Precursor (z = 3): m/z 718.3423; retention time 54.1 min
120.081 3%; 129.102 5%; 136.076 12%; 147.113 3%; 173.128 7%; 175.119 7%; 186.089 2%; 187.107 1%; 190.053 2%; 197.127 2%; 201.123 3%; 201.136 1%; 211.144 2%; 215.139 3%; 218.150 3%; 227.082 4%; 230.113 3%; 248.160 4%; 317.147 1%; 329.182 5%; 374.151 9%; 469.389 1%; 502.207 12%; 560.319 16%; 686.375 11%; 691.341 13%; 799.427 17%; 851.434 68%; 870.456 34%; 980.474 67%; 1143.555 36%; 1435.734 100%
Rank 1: TVSSGISGASYYEGSFSNLAR 0.90
PTMs: none
Chemical formula: C93H141N25O34
Theoretical neutral mass: 2152.0073 Da
Share of listed intensity explained: 49%
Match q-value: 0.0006
Species: Chlamydomonas reinhardtii
Order taken from the database: T1-V2, S3-Y11, G14-F16, S17-A20
Labelled peaks: y(8) (851.434), y(9) (980.474), y(10) (1143.555), y(5) (560.319), imm(Y) (136.076), y(1) (175.119), a(2) (173.128), ISGA internal (329.182), b(2) (201.123), imm(F) (120.081), VS internal (187.107)

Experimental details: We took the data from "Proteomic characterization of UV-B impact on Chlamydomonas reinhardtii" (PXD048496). The sample was obtained from Chlamydomonas reinhardtii. Experimental condition: material: cells, membrane-enriched pellet; treatment: UV-B; time: 16 h; medium: High Salt Medium. Proteins were cut into peptides with trypsin. Acquired on Q Exactive HF.